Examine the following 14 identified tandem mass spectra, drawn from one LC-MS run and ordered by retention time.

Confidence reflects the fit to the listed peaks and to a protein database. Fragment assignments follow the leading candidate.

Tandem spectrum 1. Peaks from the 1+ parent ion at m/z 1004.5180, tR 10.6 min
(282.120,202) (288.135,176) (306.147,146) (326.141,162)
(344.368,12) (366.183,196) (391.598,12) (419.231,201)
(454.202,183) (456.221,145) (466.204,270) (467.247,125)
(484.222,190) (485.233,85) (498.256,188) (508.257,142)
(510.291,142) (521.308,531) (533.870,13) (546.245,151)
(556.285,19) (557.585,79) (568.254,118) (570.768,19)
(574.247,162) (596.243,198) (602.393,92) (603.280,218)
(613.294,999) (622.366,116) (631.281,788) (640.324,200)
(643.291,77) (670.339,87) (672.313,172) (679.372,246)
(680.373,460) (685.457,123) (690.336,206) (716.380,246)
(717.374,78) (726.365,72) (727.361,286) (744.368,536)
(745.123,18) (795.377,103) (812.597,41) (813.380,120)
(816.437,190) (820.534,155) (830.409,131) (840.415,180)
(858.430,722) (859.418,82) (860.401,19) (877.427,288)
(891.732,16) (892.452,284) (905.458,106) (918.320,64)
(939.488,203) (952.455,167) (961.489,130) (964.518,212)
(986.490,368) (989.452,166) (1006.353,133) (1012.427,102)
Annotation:
y4: 521.308
y5: 622.366
y6: 679.372
y7: 816.437
b3: 326.141
b5: 484.222
b6: 631.281
b7: 744.368
b8: 858.430
b5-H2O: 466.204
b6-H2O: 613.294
b7-H2O: 726.365
b8-H2O: 840.415
a5: 456.221
a6: 603.280
a7: 716.380
a8: 830.409
precursor-H2O: 986.490
int GTF-H2O: 288.135
int GTF: 306.147
int GTFL: 419.231
b5 13C: 485.233
a7 13C: 717.374
Candidate peptides:
- STHGTFLNK, probability 0.99
Modifications: none
Precursor mass error: +2.0 ppm
Order not fixed by the main ion series: S1-T2

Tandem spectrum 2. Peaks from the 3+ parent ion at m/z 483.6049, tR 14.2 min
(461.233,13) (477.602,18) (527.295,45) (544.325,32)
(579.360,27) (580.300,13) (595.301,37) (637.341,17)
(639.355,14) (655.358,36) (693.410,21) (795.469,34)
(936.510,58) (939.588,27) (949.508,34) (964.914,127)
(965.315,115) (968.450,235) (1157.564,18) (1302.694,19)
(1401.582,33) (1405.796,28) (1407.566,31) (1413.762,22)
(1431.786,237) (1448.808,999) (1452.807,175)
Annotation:
y4: 579.360
y5: 693.410
b4: 527.295
b5: 655.358
b9^2: 595.301
b10: 1302.694
b5-H2O: 637.341
precursor-H2O^3: 477.602
precursor: 1448.808
Candidate peptides:
- RQLEQTNYRLK, probability 0.90
Modifications: none
Precursor mass error: +2.3 ppm
Order not fixed by the main ion series: R1-E4, Y8-R9

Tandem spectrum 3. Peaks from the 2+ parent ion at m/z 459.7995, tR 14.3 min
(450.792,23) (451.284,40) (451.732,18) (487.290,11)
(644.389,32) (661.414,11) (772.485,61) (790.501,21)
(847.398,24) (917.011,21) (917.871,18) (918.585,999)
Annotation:
b6: 644.389
b7: 772.485
precursor-H2O^2: 450.792
precursor-NH3^2: 451.284
precursor: 918.585
Candidate peptides:
- RLFIGGKK, probability 0.90
Modifications: none
Precursor mass error: +3.7 ppm
Order not fixed by the main ion series: R1-G6

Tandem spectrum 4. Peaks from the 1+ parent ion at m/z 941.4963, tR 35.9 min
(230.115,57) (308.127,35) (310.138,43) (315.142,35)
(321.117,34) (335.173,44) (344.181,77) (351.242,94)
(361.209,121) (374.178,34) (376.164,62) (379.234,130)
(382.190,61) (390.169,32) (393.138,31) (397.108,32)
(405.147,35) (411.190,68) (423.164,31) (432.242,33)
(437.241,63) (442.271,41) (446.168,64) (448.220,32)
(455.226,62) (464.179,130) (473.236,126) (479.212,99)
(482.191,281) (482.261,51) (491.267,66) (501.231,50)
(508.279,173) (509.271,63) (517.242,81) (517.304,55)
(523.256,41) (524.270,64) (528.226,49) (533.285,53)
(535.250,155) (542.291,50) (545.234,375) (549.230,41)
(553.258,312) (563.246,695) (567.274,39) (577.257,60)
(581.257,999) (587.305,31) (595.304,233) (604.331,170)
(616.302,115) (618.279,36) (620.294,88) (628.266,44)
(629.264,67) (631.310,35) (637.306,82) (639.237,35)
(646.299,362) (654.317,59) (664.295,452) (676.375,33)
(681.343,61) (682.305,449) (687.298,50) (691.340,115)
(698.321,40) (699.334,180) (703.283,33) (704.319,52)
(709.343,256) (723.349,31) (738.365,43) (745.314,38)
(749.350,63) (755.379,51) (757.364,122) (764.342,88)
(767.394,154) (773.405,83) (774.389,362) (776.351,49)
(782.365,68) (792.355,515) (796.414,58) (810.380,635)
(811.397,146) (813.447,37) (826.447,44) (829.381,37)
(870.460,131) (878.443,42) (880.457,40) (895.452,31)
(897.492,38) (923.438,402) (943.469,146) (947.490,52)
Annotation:
y5: 563.246
y6: 676.375
y7: 773.405
y8: 870.460
b4: 379.234
b5: 508.279
b6: 595.304
b7: 709.343
b8: 810.380
y7-H2O: 755.379
b4-H2O: 361.209
b7-H2O: 691.340
a4: 351.242
int PPIE: 437.241
int PPIES: 524.270
b8 13C: 811.397
Candidate peptides:
- APPIESNTL, probability 0.99
Modifications: none
Precursor mass error: +2.6 ppm
Order not fixed by the main ion series: none

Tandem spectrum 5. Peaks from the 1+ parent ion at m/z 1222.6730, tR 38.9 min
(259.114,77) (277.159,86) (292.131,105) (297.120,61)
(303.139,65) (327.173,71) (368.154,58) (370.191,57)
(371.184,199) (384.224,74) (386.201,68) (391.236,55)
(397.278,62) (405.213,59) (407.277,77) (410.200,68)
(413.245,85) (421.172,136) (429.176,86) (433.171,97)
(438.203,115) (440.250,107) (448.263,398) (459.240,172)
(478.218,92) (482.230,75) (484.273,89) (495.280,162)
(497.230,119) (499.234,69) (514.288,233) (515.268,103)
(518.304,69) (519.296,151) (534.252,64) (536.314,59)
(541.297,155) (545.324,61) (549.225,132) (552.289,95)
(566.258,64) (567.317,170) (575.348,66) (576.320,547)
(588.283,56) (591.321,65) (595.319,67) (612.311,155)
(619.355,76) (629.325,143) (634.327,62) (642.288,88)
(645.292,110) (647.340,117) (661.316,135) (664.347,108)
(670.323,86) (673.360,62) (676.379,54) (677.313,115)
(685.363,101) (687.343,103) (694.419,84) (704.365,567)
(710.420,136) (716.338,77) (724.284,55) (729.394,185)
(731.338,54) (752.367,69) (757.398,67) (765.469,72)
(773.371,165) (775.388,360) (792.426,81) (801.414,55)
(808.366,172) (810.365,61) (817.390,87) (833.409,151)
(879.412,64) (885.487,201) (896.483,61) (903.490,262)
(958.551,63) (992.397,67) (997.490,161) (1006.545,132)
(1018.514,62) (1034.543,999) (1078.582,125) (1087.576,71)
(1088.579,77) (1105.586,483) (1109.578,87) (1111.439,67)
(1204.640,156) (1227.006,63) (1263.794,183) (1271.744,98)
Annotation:
y4: 448.263
y5: 519.296
y6: 576.320
y8: 833.409
y10: 1109.578
b4: 518.304
b5: 647.340
b6: 704.365
b7: 775.388
b8: 903.490
b9: 1034.543
b10: 1105.586
b5-H2O: 629.325
b6-NH3: 687.343
b7-H2O: 757.398
b8-H2O: 885.487
b10-H2O: 1087.576
b10-NH3: 1088.579
a5: 619.355
a6: 676.379
a9: 1006.545
precursor-H2O: 1204.640
int EGAK: 386.201
int LYQ: 405.213
int YQE: 421.172
int LYQE: 534.252
Candidate peptides:
- LLYQEGAKMAV, probability 0.99
Modifications: none
Precursor mass error: +18.8 ppm
Order not fixed by the main ion series: L2-Y3

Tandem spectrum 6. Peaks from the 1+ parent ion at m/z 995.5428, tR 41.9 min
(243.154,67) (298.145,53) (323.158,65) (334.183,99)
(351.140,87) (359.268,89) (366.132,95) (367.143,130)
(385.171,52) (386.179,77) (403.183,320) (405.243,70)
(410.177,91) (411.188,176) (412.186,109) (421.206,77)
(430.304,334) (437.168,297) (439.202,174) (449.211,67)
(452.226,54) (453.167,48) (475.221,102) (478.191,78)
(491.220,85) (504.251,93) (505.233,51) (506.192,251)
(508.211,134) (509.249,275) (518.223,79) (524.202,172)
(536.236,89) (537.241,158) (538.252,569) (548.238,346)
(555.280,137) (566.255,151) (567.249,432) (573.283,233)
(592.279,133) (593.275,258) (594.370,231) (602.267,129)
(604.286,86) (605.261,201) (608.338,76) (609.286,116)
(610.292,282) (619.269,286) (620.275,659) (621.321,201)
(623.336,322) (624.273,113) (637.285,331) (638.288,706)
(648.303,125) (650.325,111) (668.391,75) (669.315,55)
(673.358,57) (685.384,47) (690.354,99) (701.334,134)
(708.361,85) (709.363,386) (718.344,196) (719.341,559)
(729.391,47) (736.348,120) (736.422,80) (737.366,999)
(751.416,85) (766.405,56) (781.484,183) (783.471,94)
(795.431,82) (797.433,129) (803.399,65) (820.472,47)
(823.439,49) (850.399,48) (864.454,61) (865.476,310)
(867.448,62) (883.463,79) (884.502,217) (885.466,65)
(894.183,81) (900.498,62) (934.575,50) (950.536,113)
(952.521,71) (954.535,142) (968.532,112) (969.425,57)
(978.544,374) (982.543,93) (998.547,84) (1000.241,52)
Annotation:
y3: 359.268
y4: 430.304
y7: 795.431
b4: 403.183
b5: 566.255
b6: 637.285
b7: 736.348
b8: 864.454
b4-H2O: 385.171
b5-H2O: 548.238
b6-H2O: 619.269
b7-H2O: 718.344
a5: 538.252
a6: 609.286
a7: 708.361
Candidate peptides:
- SISDYAVKI, probability 0.99
Modifications: none
Precursor mass error: +2.0 ppm
Order not fixed by the main ion series: S1-I2, S3-D4

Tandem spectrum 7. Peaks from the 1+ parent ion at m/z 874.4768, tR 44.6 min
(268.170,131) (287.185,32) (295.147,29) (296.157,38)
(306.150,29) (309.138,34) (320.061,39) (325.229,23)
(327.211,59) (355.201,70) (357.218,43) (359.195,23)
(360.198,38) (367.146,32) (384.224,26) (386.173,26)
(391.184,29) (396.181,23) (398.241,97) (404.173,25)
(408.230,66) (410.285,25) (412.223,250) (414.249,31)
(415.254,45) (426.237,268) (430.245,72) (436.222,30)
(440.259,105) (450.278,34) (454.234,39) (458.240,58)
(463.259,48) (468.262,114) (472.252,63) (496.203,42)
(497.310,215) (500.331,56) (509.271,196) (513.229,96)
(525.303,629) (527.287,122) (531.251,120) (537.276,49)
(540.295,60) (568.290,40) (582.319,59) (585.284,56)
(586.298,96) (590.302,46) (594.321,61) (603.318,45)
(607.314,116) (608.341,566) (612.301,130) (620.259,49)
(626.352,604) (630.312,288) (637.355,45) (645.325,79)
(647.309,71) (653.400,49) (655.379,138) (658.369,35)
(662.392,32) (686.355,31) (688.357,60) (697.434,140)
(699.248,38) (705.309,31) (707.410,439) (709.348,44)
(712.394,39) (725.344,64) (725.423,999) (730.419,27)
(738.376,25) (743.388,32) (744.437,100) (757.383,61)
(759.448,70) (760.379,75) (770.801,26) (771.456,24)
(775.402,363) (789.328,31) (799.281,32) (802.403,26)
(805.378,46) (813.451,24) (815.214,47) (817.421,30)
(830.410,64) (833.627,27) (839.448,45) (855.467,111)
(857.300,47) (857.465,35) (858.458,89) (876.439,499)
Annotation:
y4: 463.259
y6: 607.314
y8: 775.402
b3: 268.170
b4: 355.201
b5: 412.223
b6: 525.303
b7: 626.352
b8: 725.423
y8-H2O: 757.383
b7-H2O: 608.341
b8-H2O: 707.410
a5: 384.224
a6: 497.310
a8: 697.434
int SGLT: 359.195
int PASGL: 426.237
int PASGLT: 527.287
Candidate peptides:
- VPASGLTVM, probability 0.99
Modifications: none
Precursor mass error: +7.5 ppm
Order not fixed by the main ion series: P2-A3

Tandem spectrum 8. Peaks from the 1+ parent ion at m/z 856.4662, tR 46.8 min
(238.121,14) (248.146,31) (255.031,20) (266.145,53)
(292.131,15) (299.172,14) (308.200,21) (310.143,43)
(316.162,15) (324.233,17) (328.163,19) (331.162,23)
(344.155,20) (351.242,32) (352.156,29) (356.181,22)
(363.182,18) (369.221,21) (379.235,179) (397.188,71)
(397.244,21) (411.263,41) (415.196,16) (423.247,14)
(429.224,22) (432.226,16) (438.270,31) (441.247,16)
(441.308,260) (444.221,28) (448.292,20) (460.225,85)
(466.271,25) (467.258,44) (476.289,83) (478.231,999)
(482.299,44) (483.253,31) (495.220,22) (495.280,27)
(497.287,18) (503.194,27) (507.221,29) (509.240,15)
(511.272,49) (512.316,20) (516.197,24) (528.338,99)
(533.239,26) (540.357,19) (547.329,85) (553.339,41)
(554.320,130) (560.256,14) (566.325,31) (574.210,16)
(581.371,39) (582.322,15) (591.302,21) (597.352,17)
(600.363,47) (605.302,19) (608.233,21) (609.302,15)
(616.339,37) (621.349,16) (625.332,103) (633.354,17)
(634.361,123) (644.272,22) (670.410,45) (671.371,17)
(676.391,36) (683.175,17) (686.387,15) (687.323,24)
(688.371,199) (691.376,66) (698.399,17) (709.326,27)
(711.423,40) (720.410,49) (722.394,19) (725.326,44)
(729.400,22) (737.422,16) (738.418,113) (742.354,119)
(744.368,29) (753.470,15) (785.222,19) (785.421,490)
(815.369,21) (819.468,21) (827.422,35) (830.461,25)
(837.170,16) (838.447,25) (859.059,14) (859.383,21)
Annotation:
y3: 310.143
y5: 478.231
y6: 591.302
y7: 688.371
y8: 785.421
b3: 266.145
b4: 379.235
b5: 476.289
b6: 547.329
b7: 634.361
b8: 691.376
y3-H2O: 292.131
y5-H2O: 460.225
b7-H2O: 616.339
a4: 351.242
a5: 448.292
precursor-H2O: 838.447
int PPL: 308.200
int PLPAS: 466.271
Candidate peptides:
- APPLPASGF, probability 0.99
Modifications: none
Precursor mass error: +11.5 ppm
Order not fixed by the main ion series: none

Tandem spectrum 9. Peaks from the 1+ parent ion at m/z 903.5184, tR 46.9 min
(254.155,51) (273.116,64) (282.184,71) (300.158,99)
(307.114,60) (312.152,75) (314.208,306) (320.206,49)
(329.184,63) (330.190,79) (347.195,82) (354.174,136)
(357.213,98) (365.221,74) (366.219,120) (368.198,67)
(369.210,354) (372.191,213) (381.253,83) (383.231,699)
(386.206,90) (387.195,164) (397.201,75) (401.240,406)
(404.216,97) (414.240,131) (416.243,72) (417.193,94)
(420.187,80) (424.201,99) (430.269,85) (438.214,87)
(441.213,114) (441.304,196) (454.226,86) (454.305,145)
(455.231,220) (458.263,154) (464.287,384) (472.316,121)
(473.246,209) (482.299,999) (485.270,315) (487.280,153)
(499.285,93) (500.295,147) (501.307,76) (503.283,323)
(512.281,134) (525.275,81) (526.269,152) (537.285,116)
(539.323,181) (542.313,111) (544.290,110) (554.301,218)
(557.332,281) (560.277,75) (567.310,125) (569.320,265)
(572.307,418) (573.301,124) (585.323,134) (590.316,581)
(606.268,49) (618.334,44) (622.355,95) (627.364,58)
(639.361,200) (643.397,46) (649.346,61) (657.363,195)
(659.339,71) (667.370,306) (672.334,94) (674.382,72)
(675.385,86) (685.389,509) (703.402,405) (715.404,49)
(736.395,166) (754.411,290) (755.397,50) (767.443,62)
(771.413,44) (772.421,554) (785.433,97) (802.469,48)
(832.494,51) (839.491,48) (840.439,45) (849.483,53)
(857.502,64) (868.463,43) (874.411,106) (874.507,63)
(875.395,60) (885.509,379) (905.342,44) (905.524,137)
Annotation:
y3: 347.195
y4: 404.216
y5: 503.283
y6: 590.316
y7: 703.402
y8: 802.469
b3: 314.208
b4: 401.240
b6: 557.332
b7: 685.389
b8: 772.421
y3-H2O: 329.184
y4-H2O: 386.206
y5-H2O: 485.270
y6-H2O: 572.307
b4-H2O: 383.231
b5-H2O: 482.299
b6-H2O: 539.323
b8-H2O: 754.411
b8-NH3: 755.397
precursor-H2O: 885.509
int GQS: 273.116
int LSVG: 357.213
int SVGQ: 372.191
y6-H2O 13C: 573.301
Candidate peptides:
- TVLSVGQSL, probability 0.99
Modifications: none
Precursor mass error: +4.2 ppm
Order not fixed by the main ion series: none

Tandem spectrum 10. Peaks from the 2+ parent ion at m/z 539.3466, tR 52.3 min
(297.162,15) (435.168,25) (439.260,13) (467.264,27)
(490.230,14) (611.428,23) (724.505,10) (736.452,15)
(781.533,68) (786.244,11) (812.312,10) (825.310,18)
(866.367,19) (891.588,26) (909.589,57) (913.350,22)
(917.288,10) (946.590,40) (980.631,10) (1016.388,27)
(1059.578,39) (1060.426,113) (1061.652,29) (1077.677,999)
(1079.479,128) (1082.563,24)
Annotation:
y5: 611.428
y6: 724.505
y7: 781.533
y8: 909.589
y9: 980.631
b5: 467.264
b7: 736.452
b9: 946.590
precursor: 1077.677
Candidate peptides:
- PAQGLLRPIL, probability 0.90
Modifications: none
Precursor mass error: +7.4 ppm
Order not fixed by the main ion series: L6-R7, P8-I9

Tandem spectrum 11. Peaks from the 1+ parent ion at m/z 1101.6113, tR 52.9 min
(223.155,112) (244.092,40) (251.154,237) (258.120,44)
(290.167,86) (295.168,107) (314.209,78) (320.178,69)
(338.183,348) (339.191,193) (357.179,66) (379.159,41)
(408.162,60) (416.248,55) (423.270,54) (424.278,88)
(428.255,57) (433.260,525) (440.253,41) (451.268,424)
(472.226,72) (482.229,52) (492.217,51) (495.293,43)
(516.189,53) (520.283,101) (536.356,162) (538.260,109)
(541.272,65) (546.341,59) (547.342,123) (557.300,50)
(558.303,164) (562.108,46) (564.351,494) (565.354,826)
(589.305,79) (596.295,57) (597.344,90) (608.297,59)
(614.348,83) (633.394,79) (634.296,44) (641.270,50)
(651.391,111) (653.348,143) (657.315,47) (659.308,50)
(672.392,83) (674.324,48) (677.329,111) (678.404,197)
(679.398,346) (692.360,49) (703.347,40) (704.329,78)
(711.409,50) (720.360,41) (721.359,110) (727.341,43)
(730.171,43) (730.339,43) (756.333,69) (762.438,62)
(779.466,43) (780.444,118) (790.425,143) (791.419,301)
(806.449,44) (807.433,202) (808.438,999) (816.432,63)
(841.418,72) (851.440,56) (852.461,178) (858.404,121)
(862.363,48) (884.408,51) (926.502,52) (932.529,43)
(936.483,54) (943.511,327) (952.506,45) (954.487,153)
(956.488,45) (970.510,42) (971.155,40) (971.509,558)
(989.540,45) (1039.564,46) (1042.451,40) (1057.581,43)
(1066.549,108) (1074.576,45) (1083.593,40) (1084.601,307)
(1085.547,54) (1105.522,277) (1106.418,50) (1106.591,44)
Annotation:
y2: 295.168
y4: 538.260
y7: 851.440
b2: 251.154
b3: 338.183
b4: 451.268
b5: 564.351
b6: 678.404
b7: 807.433
b8: 970.510
y5-NH3: 634.296
b4-H2O: 433.260
b5-H2O: 546.341
b7-NH3: 790.425
b8-H2O: 952.506
a2: 223.155
a4: 423.270
a5: 536.356
precursor-H2O: 1083.593
precursor-NH3: 1084.601
int LSI: 314.209
int INE: 357.179
int SIIN: 428.255
Candidate peptides:
- HLSIINEYL, probability 0.99
Modifications: none
Precursor mass error: +15.8 ppm
Order not fixed by the main ion series: H1-L2

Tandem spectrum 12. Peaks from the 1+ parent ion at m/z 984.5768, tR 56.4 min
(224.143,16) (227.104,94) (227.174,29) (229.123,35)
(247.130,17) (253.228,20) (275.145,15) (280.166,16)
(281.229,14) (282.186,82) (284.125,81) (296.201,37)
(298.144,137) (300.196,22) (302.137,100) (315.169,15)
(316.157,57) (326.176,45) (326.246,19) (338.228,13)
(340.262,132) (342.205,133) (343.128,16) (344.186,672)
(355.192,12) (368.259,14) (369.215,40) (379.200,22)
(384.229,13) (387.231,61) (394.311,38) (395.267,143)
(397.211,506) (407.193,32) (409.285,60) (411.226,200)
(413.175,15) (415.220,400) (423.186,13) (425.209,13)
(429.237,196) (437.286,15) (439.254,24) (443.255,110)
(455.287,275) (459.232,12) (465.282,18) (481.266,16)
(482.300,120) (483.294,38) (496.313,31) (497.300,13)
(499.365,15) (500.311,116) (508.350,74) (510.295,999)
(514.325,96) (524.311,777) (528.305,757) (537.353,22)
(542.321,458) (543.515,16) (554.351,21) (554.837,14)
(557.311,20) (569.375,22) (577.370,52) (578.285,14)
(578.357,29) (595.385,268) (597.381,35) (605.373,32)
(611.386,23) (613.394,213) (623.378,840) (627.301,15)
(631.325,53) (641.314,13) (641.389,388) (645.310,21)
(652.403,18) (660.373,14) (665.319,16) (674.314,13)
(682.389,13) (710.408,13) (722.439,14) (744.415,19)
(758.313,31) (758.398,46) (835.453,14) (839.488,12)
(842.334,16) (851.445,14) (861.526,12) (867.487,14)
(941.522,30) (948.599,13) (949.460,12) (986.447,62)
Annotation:
y2: 247.130
y3: 344.186
y4: 443.255
y6: 645.310
y7: 758.398
b2: 227.174
b3: 340.262
b4: 455.287
b5: 542.321
b6: 641.389
b8: 867.487
y2-H2O: 229.123
y3-H2O: 326.176
y6-H2O: 627.301
b4-H2O: 437.286
b5-H2O: 524.311
b6-H2O: 623.378
a5: 514.325
a6: 613.394
a8: 839.488
int DSV-H2O: 284.125
int IDS-H2O: 298.144
int DSV: 302.137
int IDS: 316.157
int IID: 342.205
int IDSV: 415.220
int IIDS: 429.237
Candidate peptides:
- IIIDSVPEV, probability 0.99
Modifications: none
Precursor mass error: +15.9 ppm
Order not fixed by the main ion series: none

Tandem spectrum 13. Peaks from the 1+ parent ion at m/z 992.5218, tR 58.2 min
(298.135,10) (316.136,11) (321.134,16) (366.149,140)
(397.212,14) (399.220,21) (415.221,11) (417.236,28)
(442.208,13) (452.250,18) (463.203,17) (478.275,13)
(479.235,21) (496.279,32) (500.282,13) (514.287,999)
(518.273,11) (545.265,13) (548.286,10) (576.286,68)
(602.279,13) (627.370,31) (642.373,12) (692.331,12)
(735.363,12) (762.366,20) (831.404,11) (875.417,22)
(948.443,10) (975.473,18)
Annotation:
y4: 417.236
y5: 514.287
y6: 627.370
b3: 366.149
b4: 479.235
b5: 576.286
y4-H2O: 399.220
y5-H2O: 496.279
a5: 548.286
precursor-NH3: 975.473
int PPTT: 397.212
Candidate peptides:
- SMFLPPTTV, probability 0.99
Modifications: none
Precursor mass error: +9.7 ppm
Order not fixed by the main ion series: S1-F3, P6-V9

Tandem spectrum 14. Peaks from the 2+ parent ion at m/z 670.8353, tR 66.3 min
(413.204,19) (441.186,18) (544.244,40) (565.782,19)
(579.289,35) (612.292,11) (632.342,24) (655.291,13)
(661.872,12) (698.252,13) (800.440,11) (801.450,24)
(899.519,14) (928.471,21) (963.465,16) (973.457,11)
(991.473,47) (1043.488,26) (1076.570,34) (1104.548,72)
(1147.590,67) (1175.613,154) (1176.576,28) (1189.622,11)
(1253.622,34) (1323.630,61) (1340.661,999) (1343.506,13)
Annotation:
y8: 928.471
y9: 1043.488
y11: 1253.622
b4: 413.204
b5: 544.244
b9: 991.473
b10: 1104.548
b11: 1175.613
b9-H2O: 973.457
b11-H2O^2: 579.289
a9: 963.465
a11: 1147.590
precursor: 1340.661
Candidate peptides:
- SPLDMKDGFLAF, probability 0.99
Modifications: none
Precursor mass error: +5.8 ppm
Order not fixed by the main ion series: P2-L3, K6-F9

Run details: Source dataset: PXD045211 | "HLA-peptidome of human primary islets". Sample origin: Homo sapiens. Conditions of this sample: material: pancreatic islets; clinical group: non-diabetic donor; treatment: none (untreated); extract: HLA class I-bound peptides (W6/32 immunoprecipitation). Was there a digestion step? No, the peptides were measured without protease treatment. Run on timsTOF SCP.